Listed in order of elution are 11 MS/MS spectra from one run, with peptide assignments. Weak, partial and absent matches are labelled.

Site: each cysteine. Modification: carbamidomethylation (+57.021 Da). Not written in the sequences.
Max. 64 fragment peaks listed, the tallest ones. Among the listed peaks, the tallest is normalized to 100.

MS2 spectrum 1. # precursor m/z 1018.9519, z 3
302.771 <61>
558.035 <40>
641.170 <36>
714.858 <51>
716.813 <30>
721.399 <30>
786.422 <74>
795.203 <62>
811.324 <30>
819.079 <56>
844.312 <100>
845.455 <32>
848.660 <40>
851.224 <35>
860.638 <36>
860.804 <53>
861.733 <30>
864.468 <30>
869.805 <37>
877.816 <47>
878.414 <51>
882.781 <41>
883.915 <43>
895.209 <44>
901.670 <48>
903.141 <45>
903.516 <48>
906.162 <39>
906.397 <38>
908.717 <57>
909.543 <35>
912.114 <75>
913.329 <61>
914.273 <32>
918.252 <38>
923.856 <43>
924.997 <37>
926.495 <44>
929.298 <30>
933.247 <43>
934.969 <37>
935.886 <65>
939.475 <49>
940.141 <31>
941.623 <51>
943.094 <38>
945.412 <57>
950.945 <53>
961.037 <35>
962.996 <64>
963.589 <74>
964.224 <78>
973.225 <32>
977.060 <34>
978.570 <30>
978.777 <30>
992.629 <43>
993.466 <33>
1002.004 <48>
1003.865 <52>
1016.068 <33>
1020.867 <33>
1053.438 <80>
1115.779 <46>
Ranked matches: not identified
Precursor neutral mass: 3053.834 Da

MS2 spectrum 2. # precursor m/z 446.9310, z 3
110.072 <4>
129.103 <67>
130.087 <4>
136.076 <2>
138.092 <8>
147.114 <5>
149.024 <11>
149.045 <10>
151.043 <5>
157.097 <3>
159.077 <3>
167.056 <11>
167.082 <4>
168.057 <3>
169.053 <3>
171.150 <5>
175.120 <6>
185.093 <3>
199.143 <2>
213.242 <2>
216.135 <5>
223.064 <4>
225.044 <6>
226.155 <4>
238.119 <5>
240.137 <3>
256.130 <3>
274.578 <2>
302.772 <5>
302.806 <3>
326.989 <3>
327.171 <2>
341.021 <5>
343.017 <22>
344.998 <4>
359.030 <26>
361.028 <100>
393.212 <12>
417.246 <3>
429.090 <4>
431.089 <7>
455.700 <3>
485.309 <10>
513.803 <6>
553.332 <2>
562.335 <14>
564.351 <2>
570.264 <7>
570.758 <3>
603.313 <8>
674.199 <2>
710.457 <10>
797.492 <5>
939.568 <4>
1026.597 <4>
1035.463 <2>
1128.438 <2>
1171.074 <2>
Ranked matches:
- SKPSAASPKPGALK: 0.90
Species: Rattus norvegicus
Precursor neutral mass: 1337.771 Da
Labelled peaks: 129.103 y1-H2O, 130.087 y1-NH3, 147.114 y1, 157.097 b3^2, 216.135 b2, 485.309 y5, 513.803 y11^2, 562.335 y12^2, 710.457 y7, 797.492 y8, 939.568 y10, 1026.597 y11

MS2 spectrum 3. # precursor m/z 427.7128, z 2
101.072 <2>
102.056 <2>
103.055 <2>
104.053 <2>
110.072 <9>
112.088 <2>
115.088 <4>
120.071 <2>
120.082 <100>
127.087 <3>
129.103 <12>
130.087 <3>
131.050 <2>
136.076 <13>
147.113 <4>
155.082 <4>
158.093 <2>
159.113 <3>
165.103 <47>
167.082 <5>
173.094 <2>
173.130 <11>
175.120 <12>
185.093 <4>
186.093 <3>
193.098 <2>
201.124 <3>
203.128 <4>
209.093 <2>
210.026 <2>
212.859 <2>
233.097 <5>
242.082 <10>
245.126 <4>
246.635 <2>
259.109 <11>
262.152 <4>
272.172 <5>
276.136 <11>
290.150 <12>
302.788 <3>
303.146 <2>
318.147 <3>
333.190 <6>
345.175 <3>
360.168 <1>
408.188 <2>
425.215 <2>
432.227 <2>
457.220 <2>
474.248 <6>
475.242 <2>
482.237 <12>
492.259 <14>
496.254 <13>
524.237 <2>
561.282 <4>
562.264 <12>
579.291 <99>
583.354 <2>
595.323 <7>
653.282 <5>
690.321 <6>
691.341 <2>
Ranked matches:
- FQPGYRS: 0.75
Precursor neutral mass: 853.411 Da
Labelled peaks: 101.072 immonium Q, 112.088 immonium R-NH3, 120.082 immonium F, 127.087 int. PG-CO, 136.076 immonium Y, 155.082 int. PG, 245.126 y2-NH3, 259.109 b2-NH3, 262.152 y2, 276.136 b2, 290.150 y5^2, 318.147 int. PGY, 345.175 y6-H2O^2, 408.188 y3-NH3, 425.215 y3, 474.248 int. PGYR, 482.237 y4, 561.282 y5-H2O, 562.264 y5-NH3, 579.291 y5, 690.321 y6-NH3

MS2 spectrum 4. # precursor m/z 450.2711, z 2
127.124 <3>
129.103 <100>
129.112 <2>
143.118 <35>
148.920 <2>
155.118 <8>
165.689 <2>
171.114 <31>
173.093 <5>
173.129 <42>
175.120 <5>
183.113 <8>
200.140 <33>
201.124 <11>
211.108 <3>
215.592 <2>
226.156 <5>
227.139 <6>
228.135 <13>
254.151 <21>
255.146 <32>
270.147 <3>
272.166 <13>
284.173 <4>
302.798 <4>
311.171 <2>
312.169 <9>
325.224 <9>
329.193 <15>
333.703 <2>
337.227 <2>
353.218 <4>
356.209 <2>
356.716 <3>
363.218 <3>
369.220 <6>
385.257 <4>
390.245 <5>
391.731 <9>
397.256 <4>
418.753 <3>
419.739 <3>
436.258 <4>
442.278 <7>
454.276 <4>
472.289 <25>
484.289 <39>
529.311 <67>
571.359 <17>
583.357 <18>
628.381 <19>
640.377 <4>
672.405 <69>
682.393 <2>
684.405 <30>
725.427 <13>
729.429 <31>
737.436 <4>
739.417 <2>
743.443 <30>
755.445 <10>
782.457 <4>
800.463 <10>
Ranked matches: no confident match
Precursor neutral mass: 898.528 Da

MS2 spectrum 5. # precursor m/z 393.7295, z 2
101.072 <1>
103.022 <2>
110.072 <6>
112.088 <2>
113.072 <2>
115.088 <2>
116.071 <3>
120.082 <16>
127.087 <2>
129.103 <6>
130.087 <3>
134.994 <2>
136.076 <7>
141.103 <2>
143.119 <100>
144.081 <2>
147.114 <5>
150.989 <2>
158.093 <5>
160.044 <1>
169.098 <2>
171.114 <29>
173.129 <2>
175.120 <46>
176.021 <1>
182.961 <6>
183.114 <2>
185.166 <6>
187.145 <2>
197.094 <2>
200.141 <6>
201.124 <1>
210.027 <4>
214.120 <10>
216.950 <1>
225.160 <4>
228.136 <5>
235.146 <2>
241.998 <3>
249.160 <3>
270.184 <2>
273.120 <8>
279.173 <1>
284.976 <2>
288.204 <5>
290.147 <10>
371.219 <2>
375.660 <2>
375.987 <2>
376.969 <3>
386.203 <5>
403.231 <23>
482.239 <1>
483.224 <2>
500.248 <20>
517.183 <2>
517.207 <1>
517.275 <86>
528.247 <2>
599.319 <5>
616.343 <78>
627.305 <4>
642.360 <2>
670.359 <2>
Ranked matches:
- GLVNLDR: 0.80
Precursor neutral mass: 785.444 Da
Labelled peaks: 112.088 immonium R-NH3, 143.119 a2, 158.093 y1-NH3, 171.114 b2, 175.120 y1, 200.141 int. NL-CO, 214.120 int. VN, 228.136 int. NL, 270.184 b3, 273.120 y2-NH3, 290.147 y2, 386.203 y3-NH3, 403.231 y3, 500.248 y4-NH3, 517.275 y4, 599.319 y5-NH3, 616.343 y5

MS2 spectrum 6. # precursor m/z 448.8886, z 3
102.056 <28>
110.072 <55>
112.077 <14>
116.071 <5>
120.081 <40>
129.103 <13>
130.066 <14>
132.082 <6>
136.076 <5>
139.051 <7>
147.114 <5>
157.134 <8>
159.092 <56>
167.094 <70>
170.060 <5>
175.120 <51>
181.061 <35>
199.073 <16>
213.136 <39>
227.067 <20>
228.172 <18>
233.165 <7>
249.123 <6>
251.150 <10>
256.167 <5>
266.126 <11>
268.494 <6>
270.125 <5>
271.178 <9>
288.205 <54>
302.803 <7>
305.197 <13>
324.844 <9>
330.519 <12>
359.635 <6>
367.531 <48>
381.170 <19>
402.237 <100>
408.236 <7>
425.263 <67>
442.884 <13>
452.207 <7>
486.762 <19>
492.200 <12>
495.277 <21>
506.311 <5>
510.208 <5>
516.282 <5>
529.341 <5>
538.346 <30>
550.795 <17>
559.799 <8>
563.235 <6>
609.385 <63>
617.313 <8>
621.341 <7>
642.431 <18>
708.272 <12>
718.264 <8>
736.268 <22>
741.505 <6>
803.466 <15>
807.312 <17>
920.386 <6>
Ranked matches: no confident match
Precursor neutral mass: 1343.644 Da

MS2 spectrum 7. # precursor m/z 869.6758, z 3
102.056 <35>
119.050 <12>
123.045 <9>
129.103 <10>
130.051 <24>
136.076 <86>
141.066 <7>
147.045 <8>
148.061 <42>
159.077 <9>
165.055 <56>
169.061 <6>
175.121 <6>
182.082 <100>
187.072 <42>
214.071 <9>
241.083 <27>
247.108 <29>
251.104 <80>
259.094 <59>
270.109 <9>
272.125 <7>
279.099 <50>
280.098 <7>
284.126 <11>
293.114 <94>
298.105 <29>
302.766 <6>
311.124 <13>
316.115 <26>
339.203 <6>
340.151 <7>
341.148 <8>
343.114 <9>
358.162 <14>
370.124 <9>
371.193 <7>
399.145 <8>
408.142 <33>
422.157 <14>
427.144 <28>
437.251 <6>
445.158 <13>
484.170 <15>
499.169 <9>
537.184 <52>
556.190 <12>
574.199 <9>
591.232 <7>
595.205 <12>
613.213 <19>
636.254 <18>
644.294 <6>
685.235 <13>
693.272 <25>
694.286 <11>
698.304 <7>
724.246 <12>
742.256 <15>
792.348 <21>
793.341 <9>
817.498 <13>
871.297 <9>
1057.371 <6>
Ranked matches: unassigned
Precursor neutral mass: 2606.006 Da

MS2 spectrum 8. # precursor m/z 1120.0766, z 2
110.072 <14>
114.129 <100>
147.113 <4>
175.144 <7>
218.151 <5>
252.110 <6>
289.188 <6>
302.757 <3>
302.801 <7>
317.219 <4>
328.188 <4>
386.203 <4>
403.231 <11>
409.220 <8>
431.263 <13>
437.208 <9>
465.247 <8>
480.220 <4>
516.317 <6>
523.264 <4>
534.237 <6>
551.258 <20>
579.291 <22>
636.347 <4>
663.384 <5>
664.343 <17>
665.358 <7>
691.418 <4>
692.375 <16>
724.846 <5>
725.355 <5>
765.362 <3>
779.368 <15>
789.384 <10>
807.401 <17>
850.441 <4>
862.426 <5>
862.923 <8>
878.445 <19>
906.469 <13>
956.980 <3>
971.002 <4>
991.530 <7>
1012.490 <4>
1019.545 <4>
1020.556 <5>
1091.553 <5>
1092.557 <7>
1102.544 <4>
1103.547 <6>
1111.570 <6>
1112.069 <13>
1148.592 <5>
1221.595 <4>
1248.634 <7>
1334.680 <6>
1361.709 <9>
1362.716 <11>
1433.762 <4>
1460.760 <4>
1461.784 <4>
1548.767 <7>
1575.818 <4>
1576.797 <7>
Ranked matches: unassigned
Precursor neutral mass: 2238.139 Da

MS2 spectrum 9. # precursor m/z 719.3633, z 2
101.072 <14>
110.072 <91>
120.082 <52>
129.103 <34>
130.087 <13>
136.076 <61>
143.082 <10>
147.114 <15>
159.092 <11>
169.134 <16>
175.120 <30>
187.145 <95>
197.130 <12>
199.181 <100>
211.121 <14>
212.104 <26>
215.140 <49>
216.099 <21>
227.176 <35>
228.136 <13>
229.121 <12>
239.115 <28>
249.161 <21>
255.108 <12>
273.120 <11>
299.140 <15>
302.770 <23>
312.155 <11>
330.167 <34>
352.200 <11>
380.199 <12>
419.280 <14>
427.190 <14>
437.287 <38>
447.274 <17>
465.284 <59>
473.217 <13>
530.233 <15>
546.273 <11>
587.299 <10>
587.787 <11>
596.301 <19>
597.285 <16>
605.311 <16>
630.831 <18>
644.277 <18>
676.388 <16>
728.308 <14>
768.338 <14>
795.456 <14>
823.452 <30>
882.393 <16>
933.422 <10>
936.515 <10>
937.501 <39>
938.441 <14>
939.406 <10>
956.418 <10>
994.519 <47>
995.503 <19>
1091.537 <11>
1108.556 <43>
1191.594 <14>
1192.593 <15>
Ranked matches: unassigned
Precursor neutral mass: 1436.712 Da

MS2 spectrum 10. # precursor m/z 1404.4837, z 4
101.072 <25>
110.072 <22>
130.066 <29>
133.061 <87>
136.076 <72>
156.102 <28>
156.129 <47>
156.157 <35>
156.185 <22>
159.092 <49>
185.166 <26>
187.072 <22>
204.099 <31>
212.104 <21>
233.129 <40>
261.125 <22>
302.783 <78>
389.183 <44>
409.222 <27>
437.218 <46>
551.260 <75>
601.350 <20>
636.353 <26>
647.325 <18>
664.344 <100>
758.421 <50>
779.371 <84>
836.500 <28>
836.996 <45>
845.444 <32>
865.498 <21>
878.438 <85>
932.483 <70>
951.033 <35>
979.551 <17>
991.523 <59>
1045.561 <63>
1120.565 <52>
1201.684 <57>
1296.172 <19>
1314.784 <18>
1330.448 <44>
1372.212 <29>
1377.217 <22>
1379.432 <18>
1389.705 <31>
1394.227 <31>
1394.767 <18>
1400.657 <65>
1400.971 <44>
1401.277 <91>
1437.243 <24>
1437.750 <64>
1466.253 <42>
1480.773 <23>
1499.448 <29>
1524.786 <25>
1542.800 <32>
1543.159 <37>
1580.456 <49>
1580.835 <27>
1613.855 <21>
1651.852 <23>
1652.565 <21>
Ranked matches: unassigned
Precursor neutral mass: 5613.906 Da

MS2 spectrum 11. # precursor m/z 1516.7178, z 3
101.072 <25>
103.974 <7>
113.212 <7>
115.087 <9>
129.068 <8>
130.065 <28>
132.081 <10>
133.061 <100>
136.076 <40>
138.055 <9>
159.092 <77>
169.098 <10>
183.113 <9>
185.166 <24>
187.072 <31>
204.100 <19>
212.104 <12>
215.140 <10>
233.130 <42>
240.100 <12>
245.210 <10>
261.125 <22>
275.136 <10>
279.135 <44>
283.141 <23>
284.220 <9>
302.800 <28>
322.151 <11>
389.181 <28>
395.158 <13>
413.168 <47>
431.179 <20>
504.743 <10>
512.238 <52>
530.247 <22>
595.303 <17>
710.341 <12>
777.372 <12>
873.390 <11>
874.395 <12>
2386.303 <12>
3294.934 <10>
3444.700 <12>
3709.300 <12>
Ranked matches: no confident match
Precursor neutral mass: 4547.132 Da

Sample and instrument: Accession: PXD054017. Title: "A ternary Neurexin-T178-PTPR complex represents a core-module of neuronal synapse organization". The study's record names Mus musculus and Rattus norvegicus. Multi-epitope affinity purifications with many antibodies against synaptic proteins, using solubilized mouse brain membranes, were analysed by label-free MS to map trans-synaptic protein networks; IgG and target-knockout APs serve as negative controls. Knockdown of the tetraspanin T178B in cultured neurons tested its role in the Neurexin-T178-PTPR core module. The proteins underwent trypsin digestion. Fragmentation was carried out by HCD.